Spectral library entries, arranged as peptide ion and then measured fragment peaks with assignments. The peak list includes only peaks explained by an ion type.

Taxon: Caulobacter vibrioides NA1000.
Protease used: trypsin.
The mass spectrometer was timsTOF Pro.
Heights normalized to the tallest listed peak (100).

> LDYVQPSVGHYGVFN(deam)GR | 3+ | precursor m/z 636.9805
229.120=7% "b2"
279.095=4% "internal DY"
330.140=3% "y3-17"
347.170=4% "y3"
378.167=7% "internal DYV"
391.199=5% "internal YVQ"
392.181=30% "b3"
463.256=8% "a4"
476.225=6% "y4-18"
491.249=13% "b4"
494.237=7% "y4"
504.241=19% "y9(2+)"
619.312=6% "b5"
631.311=4% "p-17(3+)"
650.328=19% "y6"
700.841=10% "y13-18(2+)"
709.840=13% "y13(2+)"
813.388=18% "y7"
898.420=15% "y16(2+)"
959.497=6% "b9"
1007.467=5% "y9"
1193.569=12% "y11"
1290.624=100% "y12"
1401.671=44% "y13-17"
1517.751=27% "y14"
1680.816=16% "y15"
Conf.: 0.95

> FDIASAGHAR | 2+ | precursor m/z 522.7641
235.107=12% "a2"
263.100=24% "b2"
300.152=9% "internal DIA"
337.163=3% "internal AGHA"
366.189=4% "y3-17"
376.192=8% "b3"
391.710=3% "y8(2+)"
440.242=11% "y4"
449.230=4% "y9(2+)"
494.240=3% "y5-17"
511.271=45% "y5"
516.244=6% "b5-18"
580.289=7% "y6-18"
581.275=7% "y6-17"
598.305=76% "y6"
669.341=100% "y7"
782.427=59% "y8"
897.450=16% "y9"
Conf.: 0.99

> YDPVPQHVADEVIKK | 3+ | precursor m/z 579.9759
251.101=6% "a2"
279.096=8% "b2"
348.156=1% "a3"
388.294=2% "y3"
415.180=2% "internal VADE"
462.246=3% "internal VPQH"
559.301=3% "internal PVPQH"
572.270=1% "b5"
583.832=4% "y10(2+)"
616.404=4% "y5"
623.347=5% "y11-18(2+)"
681.889=8% "y12(2+)"
802.460=7% "y7"
901.527=1% "y8"
1038.590=12% "y9"
1263.706=100% "y11"
1459.824=85% "y13"
1574.843=9% "y14"
Conf.: 0.99